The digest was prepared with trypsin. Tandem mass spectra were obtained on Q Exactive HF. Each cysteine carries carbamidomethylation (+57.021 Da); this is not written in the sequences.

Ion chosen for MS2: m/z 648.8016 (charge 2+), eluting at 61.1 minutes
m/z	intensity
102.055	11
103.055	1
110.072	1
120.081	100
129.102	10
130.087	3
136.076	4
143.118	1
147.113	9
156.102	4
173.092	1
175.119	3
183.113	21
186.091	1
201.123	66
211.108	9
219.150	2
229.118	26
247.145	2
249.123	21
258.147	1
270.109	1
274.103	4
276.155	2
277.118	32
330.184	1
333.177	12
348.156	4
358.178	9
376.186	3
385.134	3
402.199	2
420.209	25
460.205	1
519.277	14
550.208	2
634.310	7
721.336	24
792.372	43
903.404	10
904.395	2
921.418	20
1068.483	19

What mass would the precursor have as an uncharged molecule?
The neutral mass is 1295.589 Da, from (m/z − 1.00728) × 2.

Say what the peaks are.
y1 147.113
y2 276.155
y3 333.177
y4 420.209
y5 519.277
y6 634.310
y7 721.336
y8 792.372
y9 921.418
y10 1068.483
b2 229.118
b3 376.186
y1-H2O 129.102
y1-NH3 130.087
y2-H2O 258.147
y4-H2O 402.199
y9-H2O 903.404
y9-NH3 904.395
b2-H2O 211.108
b3-H2O 358.178
a1 102.055
a2 201.123
internal VF-CO 219.150
internal VF 247.145
internal FE-CO 249.123
internal ASD 274.103
internal FE 277.118
internal FEA 348.156
imm(F) 120.081

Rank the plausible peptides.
{"EVFEASDVSGEK": 0.99}

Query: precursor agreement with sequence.
Theory gives m/z 648.8013; the error is then +0.4 ppm.